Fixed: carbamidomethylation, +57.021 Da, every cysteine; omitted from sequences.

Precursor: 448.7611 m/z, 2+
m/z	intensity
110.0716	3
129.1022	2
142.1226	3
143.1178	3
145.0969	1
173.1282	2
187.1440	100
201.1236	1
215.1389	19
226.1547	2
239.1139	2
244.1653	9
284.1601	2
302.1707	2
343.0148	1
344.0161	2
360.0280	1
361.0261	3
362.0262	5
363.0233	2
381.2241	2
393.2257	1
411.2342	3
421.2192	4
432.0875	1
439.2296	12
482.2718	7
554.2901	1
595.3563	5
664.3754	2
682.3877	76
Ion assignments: 110.0716 -> imm. H, 129.1022 -> y1-H2O, 173.1282 -> IS-CO internal, 187.1440 -> a2, 201.1236 -> IS internal, 215.1389 -> b2, 226.1547 -> y2-H2O, 239.1139 -> TH internal, 244.1653 -> y2, 284.1601 -> b3-H2O, 302.1707 -> b3, 381.2241 -> y3, 439.2296 -> SITH internal, 482.2718 -> y4, 595.3563 -> y5, 664.3754 -> y6-H2O, 682.3877 -> y6
Putative peptide: TISITHPK (0.99)
Modified residues: none
Chemical formula: C40H69N11O12
Share of listed intensity explained: 88%

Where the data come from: Species: Homo sapiens. Precursor fragmentation: HCD.